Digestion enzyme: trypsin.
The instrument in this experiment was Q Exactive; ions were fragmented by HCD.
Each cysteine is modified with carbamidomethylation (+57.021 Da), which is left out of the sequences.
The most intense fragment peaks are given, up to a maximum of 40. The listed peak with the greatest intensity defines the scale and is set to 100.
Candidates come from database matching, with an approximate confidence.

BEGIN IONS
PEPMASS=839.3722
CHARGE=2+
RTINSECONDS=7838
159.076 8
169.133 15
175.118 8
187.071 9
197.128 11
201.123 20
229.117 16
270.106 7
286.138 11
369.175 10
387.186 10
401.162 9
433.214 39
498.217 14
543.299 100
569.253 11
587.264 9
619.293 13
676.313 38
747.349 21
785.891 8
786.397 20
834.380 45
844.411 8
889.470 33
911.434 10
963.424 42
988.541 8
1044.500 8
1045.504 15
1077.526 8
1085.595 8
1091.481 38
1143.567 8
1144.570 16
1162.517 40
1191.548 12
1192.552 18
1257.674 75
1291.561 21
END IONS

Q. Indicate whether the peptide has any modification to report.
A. No, none.

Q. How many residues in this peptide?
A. 16 residues in total.

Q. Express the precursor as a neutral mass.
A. 1676.730 Da, calculated as (m/z − 1.00728) × 2.

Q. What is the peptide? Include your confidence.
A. DLGTEAQESAGWGSNR [high]

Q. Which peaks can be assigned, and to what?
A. 159.076 is GT internal | 175.118 is y(1) | 201.123 is a(2) | 229.117 is b(2) | 286.138 is b(3) | 369.175 is b(4)-H2O | 387.186 is b(4) | 433.214 is y(4) | 498.217 is b(5)-H2O | 569.253 is b(6)-H2O | 587.264 is b(6) | 619.293 is y(5) | 676.313 is y(6) | 747.349 is y(7) | 834.380 is y(8) | 963.424 is y(9) | 1091.481 is y(10) | 1162.517 is y(11) | 1291.561 is y(12)

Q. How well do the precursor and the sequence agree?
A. Theoretical m/z = 839.3768, thus error = -5.5 ppm.

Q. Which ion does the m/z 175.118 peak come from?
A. m/z 175.118 corresponds to y(1), i.e. the last residue (R), charge 1+.